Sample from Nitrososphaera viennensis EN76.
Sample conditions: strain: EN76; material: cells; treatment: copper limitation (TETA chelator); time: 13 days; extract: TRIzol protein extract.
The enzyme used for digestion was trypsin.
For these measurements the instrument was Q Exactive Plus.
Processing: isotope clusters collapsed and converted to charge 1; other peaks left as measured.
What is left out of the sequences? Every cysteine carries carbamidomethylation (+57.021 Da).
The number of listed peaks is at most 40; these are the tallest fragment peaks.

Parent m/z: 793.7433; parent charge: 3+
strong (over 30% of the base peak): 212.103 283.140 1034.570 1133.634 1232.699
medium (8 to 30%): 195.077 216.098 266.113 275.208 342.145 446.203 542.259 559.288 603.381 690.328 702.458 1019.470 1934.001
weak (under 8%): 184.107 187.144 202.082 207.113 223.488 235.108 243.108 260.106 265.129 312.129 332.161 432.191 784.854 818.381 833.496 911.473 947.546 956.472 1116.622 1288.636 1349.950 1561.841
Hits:
  NPAYLMQNSQVVSNMVNTIKK 99%
Calculated mass: 2378.2086 Da; Precursor error: -0.2 ppm; Intensity explained: 92%; Bonds covered: 15 of 20; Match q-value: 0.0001; Protein match: Transcription termination factor FttA (fttA, A0A060HF22); Observed mass: 2378.208 Da
Labelled peaks:
* 184.107 = a2
* 195.077 = b2-NH3
* 202.082 = internal NS
* 207.113 = internal AY-CO
* 212.103 = b2
* 216.098 = internal SQ
* 235.108 = internal AY
* 243.108 = internal QN
* 260.106 = internal MQ
* 265.129 = b3-H2O
* 266.113 = b3-NH3
* 275.208 = y2
* 283.140 = b3
* 332.161 = internal PAY
* 432.191 = internal VSNM
* 446.203 = b4
* 542.259 = b5-NH3
* 559.288 = b5
* 603.381 = y5
* 690.328 = b6
* 702.458 = y6
* 818.381 = b7
* 833.496 = y7
* 947.546 = y8
* 1019.470 = b9
* 1034.570 = y9
* 1116.622 = y10-NH3
* 1133.634 = y10
* 1232.699 = y11
* 1561.841 = y14
* 1934.001 = y17